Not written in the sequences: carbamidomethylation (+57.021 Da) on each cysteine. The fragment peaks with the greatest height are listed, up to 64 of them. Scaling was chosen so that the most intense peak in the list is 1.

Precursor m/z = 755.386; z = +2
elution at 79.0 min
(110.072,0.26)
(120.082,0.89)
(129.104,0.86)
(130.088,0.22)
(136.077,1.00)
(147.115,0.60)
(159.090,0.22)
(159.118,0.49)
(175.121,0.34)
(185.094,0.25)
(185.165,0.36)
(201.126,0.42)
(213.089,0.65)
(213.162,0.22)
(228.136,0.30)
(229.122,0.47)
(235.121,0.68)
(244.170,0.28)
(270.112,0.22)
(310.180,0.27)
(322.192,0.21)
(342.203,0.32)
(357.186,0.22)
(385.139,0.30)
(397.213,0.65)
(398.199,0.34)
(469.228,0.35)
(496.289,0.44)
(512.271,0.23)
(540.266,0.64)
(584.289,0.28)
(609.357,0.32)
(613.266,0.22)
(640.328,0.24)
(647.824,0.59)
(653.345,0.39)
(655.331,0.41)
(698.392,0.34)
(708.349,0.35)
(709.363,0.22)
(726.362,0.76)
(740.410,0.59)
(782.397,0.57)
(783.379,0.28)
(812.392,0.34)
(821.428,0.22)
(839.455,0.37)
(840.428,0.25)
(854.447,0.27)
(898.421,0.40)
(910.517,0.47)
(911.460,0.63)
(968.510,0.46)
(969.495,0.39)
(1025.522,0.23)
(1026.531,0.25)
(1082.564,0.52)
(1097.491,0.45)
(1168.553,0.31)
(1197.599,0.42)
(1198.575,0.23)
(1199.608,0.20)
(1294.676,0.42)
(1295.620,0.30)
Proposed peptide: DLLAWVEENQHR
Confidence: 40%
Not ruled out: none
Ion assignments:
  110.072 H immonium
  159.090 W immonium
  175.121 y1
  201.126 a2
  229.122 b2
  342.203 b3
  698.392 b6
  1097.491 y8
  1168.553 y9
  1198.575 b10

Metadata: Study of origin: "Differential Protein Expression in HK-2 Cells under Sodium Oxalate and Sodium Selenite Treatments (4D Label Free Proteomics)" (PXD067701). Biological source: Homo sapiens. Experimental condition: strain: HK-2; material: cells. The sample was digested using trypsin. For these measurements the instrument was Q Exactive and fragmentation was done by HCD.